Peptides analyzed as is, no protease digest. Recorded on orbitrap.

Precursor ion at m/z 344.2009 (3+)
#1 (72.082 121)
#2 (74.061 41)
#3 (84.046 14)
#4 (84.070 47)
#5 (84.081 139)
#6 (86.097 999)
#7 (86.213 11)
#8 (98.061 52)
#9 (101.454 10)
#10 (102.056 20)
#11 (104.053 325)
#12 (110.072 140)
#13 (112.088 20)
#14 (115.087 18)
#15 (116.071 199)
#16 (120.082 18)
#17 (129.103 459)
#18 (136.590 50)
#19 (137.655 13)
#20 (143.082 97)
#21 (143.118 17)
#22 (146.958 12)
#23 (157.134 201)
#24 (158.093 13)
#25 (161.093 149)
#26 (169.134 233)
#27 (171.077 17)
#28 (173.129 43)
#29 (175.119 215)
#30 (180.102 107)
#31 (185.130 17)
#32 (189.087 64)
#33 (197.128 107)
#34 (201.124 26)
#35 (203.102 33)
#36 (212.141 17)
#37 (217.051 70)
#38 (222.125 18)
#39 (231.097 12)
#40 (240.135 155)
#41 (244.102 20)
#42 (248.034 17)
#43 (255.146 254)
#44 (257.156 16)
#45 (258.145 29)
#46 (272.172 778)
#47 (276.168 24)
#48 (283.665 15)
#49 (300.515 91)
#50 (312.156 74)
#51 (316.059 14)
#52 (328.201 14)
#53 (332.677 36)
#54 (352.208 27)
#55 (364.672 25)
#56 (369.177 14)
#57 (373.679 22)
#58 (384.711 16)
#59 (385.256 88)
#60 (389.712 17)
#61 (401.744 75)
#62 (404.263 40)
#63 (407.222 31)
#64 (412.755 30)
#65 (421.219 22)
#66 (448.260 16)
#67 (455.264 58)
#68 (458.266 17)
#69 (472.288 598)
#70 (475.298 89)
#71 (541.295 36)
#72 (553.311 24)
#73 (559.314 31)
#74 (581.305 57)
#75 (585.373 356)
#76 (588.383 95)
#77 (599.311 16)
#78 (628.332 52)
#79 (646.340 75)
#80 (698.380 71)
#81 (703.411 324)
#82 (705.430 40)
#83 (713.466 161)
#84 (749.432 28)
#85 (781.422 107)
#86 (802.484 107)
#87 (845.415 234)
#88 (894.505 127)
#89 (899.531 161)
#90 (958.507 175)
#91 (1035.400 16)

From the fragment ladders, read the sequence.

With a charge of 3+, the precursor at m/z 344.2009 amounts to 1029.581 Da as a neutral molecule.

Start at 19.018 (water plus a proton) and follow the y series from the C-terminus:
y1 175.119: +156.101 = R
y2 272.172: +97.053 = P
y3 385.256: +113.084 = L/I
y4 472.288: +87.032 = S
y5 585.373: +113.085 = L/I
y6 713.466: +128.093 = K
Final y -> MH+: 317.12 = a gap consistent with M + W

We read the b series from the N-terminus, starting from a proton (1.007):
b2 189.087: +188.080 = a gap consistent with G + M, or S + T
b(n) 559.314: +370.227 = a gap that this step does not resolve
b(n) 646.340: +87.026 = S
Remaining mass between the last b ion and MH+ - H2O: 366.24 = a gap that this step does not resolve

Across the two ladders, b 189.087 to the complement of y 713.466: 129.04 = E

These steps get as far as [188.080 Da]EKLSLPR, leaving the gaps open. Mass does not tell L from I, so L stands for either.

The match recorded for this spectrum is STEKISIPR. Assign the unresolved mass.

188.080: ST, 188.080 by calculation
Its calculated mass is 1029.582 Da, and the precursor gives 1029.581.

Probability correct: 99%
Identified fragments: 74.061 = immonium T, 84.046 = immonium E-H2O, 84.081 = immonium K-NH3, 86.097 = immonium L/I, 102.056 = immonium E, 112.088 = immonium R-NH3, 136.590 = y2 2+, 158.093 = y1-NH3, 161.093 = a2, 171.077 = b2-H2O, 173.129 = int(IS-CO), 175.119 = y1, 189.087 = b2, 201.124 = int(IS), 203.102 = int(TE-CO), 231.097 = int(TE), 240.135 = int(EK-H2O), 255.146 = y2-NH3, 258.145 = int(EK), 272.172 = y2, 385.256 = y3, 412.755 = y7-H2O 2+, 455.264 = y4-NH3, 472.288 = y4, 541.295 = b5-H2O, 559.314 = b5, 585.373 = y5, 628.332 = b6-H2O, 646.340 = b6, 713.466 = y6
Likely interfering peptide: MPVDIAKTR (3+), giving 276.168 = y2, 404.263 = y3, 475.298 = y4, 588.383 = y5, 703.411 = y6, 802.484 = y7, 899.531 = y8